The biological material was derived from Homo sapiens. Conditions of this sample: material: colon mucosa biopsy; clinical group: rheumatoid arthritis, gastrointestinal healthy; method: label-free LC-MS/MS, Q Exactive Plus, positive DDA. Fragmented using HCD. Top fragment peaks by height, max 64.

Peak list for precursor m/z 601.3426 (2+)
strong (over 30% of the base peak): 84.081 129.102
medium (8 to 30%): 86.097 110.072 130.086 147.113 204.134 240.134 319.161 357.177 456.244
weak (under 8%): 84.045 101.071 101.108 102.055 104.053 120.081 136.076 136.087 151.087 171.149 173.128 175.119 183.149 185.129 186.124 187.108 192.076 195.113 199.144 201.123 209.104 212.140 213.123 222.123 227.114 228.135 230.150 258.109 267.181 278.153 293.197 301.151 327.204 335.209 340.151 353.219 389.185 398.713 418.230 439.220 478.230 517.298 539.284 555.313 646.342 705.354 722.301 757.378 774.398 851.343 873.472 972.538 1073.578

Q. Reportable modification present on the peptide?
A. Modifications to report: none.

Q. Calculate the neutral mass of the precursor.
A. The value is 1200.671 Da, the product of (m/z − 1.00728) and 2.

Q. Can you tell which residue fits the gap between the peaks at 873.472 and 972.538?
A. gap=99.066; residue=valine (V); residue mass=99.068

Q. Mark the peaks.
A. 84.081: imm K-NH3, 129.102: y1-H2O, 204.134: y2, 147.113: y1, 319.161: y3, 357.177: VQE internal, 130.086: y1-NH3, 456.244: VVQE internal, 418.230: y4, 101.108: a1, 84.045: imm E-H2O, 186.124: y2-H2O, 873.472: y8, 101.071: imm Q, 517.298: y5, 774.398: y7, 212.140: b2-H2O, 757.378: y7-NH3, 972.538: y9, 230.150: b2, 646.342: y6, 1073.578: y10, 301.151: y3-H2O, 102.055: imm E, 327.204: VVQ internal, 187.108: y2-NH3, 213.123: b2-NH3

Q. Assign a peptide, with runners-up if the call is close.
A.
* KTVVQEVVDGK - almost certain

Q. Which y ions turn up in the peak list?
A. y1, y2, y3, y4, y5, y6, y7, y8, y9 and y10.

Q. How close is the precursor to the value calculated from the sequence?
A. We calculate m/z 601.3430, so the error is -0.6 ppm.